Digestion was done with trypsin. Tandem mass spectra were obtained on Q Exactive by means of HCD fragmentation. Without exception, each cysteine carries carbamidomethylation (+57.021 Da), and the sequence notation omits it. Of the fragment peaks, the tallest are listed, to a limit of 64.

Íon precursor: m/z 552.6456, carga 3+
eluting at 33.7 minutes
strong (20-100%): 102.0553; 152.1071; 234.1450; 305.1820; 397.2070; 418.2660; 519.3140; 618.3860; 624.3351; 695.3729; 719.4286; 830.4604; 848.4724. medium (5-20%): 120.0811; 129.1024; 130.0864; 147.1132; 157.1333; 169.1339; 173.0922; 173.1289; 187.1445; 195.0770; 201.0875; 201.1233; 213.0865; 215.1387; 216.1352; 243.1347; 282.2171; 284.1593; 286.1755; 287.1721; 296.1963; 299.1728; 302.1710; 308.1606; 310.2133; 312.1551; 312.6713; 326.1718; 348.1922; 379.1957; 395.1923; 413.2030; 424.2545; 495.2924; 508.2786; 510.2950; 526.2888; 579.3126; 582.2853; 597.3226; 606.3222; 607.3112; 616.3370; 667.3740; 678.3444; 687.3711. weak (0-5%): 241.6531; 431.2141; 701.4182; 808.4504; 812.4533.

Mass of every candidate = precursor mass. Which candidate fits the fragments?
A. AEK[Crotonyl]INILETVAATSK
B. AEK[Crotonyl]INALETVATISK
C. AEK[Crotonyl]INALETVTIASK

The answer is AEK[Crotonyl]INALETVTIASK, option C. Matched b and y ions: 7 for A, 14 for B and 16 for C.

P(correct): 99%
Annotated peaks: y1 = 147.1132, y2 = 234.1450, y3 = 305.1820, y4 = 418.2660, y5 = 519.3140, y6 = 618.3860, y7 = 719.4286, y8 = 848.4724, b2 = 201.0875, b3 = 397.2070, b4 = 510.2950, b5 = 624.3351, b5²⁺ = 312.6713, b6 = 695.3729, b6²⁺ = 348.1922, b7 = 808.4504, y1-H2O = 129.1024, y1-NH3 = 130.0864, y2-H2O = 216.1352, y3-H2O = 287.1721, y4-NH3²⁺ = 201.1233, y7-H2O = 701.4182, y8-H2O = 830.4604, b3-H2O = 379.1957, b5-H2O = 606.3222, b5-NH3 = 607.3112, b6-NH3 = 678.3444, b12-H2O²⁺ = 667.3740, a2 = 173.0922, int. TI-CO = 187.1445, int. TI = 215.1387, int. LE = 243.1347, int. K[Crotonyl]I-CO = 282.2171, int. TVT-H2O = 284.1593, int. TIA = 286.1755, int. INA = 299.1728, int. TVT = 302.1710, int. EK[Crotonyl]-H2O = 308.1606, int. K[Crotonyl]I = 310.2133, int. EK[Crotonyl] = 326.1718, int. K[Crotonyl]IN = 424.2545, int. ETVT = 431.2141, int. K[Crotonyl]INA = 495.2924, imm E = 102.0553